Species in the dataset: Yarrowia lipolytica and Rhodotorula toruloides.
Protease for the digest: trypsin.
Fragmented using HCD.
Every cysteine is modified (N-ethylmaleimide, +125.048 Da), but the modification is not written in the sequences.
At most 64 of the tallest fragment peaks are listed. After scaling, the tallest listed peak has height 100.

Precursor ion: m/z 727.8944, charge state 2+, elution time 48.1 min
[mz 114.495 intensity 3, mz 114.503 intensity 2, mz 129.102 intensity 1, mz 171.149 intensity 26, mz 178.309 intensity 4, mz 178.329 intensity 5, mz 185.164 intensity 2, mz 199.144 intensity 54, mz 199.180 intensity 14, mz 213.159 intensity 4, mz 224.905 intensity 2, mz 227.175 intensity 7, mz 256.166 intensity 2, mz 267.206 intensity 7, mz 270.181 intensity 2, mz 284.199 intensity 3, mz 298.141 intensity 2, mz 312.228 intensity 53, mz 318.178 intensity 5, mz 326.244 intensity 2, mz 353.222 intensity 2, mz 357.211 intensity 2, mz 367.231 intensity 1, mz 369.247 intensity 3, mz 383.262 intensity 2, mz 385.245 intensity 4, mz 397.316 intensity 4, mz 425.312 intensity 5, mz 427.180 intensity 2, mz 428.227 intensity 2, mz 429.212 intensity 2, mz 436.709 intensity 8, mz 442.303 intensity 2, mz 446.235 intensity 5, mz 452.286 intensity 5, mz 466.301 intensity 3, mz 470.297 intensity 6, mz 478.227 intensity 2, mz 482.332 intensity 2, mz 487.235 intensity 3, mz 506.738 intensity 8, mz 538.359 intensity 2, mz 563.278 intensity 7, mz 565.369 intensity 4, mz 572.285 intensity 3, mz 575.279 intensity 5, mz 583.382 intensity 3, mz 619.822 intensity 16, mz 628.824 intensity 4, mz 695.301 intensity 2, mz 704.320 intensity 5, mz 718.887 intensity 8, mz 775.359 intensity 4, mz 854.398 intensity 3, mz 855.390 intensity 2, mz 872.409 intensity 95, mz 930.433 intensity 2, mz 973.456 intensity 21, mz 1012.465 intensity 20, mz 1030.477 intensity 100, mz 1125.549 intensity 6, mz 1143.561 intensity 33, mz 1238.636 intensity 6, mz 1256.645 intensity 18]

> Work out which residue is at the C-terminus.
Lysine, i.e. K.

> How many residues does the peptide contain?
15 residues long.

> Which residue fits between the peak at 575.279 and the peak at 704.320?
The gap amounts to 129.041; the matching residue is glutamate (E) at residue mass 129.043.

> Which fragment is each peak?
y4 at 318.18, y5 at 446.24, y6 at 575.28, y7 at 704.32, y8 at 775.36, y9 at 872.41, y9++ at 436.71, y10 at 973.46, y10++ at 487.24, y11 at 1030.48, y12 at 1143.56, y12++ at 572.29, y13 at 1256.65, y13++ at 628.82, b2 at 199.14, b3 at 312.23, b4 at 425.31, b5 at 482.33, b6 at 583.38, y1-H2O at 129.10, y5-NH3 at 429.21, y9-H2O at 854.40, y9-NH3 at 855.39, y10-H2O++ at 478.23, y11-H2O at 1012.47, y11-H2O++ at 506.74, y12-H2O at 1125.55, y12-H2O++ at 563.28, y13-H2O at 1238.64, y13-H2O++ at 619.82, b6-H2O at 565.37, a2 at 171.15, a4 at 397.32, precursor-H2O++ at 718.89, int(VL-CO) at 185.16, int(LI-CO) at 199.18, int(VL) at 213.16, int(LI) at 227.18, int(LIG) at 284.20, int(PAE) at 298.14, int(VLI) at 326.24, int(VLIG) at 383.26, int(LIGT) at 385.25, int(PAEE) at 427.18

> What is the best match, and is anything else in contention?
{"VVLIGTPAEEQGGGK": "near certain, 99%"}

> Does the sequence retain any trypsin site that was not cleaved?
None.